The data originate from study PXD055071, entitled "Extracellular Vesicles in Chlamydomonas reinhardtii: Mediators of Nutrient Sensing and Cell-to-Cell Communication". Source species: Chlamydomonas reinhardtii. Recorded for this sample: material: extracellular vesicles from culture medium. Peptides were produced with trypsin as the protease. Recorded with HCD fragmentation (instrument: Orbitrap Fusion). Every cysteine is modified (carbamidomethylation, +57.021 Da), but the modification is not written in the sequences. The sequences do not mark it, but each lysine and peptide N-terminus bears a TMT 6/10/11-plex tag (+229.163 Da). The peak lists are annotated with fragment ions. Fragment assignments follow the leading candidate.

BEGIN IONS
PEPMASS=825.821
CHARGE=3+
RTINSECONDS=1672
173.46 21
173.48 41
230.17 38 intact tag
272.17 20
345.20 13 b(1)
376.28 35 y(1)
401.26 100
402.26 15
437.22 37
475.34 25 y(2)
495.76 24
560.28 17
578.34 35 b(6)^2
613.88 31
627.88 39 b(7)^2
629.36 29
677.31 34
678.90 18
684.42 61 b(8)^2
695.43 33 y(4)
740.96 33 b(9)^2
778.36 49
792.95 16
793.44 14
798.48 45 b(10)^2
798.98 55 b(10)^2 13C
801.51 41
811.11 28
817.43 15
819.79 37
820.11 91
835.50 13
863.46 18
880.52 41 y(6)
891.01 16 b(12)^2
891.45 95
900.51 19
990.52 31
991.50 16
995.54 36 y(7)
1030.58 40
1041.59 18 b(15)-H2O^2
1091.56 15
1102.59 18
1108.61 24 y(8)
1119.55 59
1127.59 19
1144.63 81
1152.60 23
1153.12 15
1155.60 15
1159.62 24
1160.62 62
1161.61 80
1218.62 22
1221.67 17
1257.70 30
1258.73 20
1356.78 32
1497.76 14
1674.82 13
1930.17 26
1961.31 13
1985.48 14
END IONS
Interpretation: DLKPENVLIDGQGYVK
Posterior probability: 99%
Modified residues: only the fixed ones; Calculated mass: 2474.4353 Da; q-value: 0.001; Neutral mass: 2474.441 Da
Apparently also in the isolation window: ATCDTIVEVLNGGDATKPR (3+), giving y(2) 272.17 | b(2) 402.26 | b(4) 677.31 | b(5) 778.36 | y(5) 801.51 | b(6) 891.45 | b(7) 990.52 | b(8) 1119.55 | y(9) 1144.63 | b(9) 1218.62 | y(10) 1257.70 | y(11) 1356.78 | b(14) 1674.82